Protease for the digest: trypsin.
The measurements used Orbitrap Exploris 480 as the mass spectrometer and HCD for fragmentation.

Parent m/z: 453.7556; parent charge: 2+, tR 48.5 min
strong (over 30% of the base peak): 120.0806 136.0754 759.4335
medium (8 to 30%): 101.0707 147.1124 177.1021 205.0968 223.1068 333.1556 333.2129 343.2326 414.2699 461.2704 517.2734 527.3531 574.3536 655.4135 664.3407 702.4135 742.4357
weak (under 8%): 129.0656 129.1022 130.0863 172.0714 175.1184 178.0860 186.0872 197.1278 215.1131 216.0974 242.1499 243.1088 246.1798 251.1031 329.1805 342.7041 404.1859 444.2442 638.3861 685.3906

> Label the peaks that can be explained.
imm. F 120.0806 | y_7 759.4335 | imm. Q 101.0707 | y_1 147.1124 | y_5 574.3536 | b_2 205.0968 | y_4 461.2704 | a_2 177.1021 | y_6 702.4135 | b_3 333.1556 | y_3 333.2129 | y_1-NH3 130.0863 | y_1-H2O 129.1022 | y_4-NH3 444.2442 | y_6-NH3 685.3906 | y_2 246.1798 | y_6-H2O(2+) 342.7041 | internal QS 216.0974 | internal GQ 186.0872 | internal IQS 329.1805 | internal QI 242.1499

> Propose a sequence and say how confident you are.
FGQIQSVK, confident, 99%
Probable co-eluting peptide: GGGAFLNDR (2+), giving b_3 172.0714 | y_1 175.1184 | b_4 243.1088 | y_3 404.1859 | y_4 517.2734 | y_5 664.3407